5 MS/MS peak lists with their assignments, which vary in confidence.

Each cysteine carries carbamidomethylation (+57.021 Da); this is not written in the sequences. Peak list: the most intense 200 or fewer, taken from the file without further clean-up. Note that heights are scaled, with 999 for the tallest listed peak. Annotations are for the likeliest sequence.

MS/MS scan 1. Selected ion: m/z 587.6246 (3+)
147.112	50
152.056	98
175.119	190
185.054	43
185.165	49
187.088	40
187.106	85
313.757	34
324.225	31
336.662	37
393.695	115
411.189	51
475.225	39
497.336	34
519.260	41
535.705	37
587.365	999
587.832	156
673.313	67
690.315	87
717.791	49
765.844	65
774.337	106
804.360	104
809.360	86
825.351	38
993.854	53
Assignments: no ion series assigned
Call: no reliable match
Observed mass: 1759.852 Da

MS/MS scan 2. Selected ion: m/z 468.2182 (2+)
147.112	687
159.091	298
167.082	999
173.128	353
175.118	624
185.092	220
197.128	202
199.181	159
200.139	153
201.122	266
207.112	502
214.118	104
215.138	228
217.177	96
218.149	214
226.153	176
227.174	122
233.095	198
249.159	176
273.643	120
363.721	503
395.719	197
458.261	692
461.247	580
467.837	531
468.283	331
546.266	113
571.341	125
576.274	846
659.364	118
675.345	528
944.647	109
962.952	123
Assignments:
y1 +K	147.112
y2 +A	218.149
y4 +GW	461.247
y5 +D	576.274
y6 +V	675.345
y2-H2O	200.139
y2-NH3	201.122
a2	233.095
immonium W	159.091
Call: EMVDGWAK [0.90]
Observed mass: 934.422 Da; Order not fixed by the main ion series: E1-M2, G5-W6

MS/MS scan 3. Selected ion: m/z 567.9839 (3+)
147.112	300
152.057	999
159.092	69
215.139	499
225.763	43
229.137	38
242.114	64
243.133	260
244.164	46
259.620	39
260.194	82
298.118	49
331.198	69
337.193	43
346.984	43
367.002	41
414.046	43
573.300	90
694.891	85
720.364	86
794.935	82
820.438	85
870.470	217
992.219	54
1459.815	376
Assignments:
y1 +K	147.112
y2 +L	260.194
y4^2 +NL	244.164
y12^2	694.891
y13 +A	1459.815
y14^2 +E	794.935
b2 +LE	243.133
a2	215.139
Call: LEASTIDTERVNLLK [0.90]
Observed mass: 1700.930 Da; Order not fixed by the main ion series: S4-V11, N12-L13

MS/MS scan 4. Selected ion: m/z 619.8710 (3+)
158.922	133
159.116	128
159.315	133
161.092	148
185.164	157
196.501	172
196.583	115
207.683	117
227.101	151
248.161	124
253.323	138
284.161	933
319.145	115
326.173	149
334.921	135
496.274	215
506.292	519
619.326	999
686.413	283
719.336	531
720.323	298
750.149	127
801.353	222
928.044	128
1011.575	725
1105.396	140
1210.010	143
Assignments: no ion series assigned
Call: unknown
Observed mass: 1856.591 Da

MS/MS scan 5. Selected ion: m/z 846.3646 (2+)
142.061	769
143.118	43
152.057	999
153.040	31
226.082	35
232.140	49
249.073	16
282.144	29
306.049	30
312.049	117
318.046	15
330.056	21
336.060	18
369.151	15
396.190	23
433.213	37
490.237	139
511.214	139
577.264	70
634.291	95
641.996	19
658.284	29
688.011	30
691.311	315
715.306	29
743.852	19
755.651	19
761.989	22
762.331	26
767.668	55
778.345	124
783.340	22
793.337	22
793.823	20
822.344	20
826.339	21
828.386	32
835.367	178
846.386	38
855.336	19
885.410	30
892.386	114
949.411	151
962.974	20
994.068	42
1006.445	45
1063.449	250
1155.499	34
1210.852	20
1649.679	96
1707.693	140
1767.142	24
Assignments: no ion series assigned
Call: unknown
Observed mass: 1690.715 Da

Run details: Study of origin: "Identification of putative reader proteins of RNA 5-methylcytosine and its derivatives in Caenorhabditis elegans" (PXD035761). Organism(s): Caenorhabditis elegans. For digestion, trypsin was used. Data acquired on Q Exactive. Fragment peaks have been charge-reduced to 1+ wherever their charge could be determined.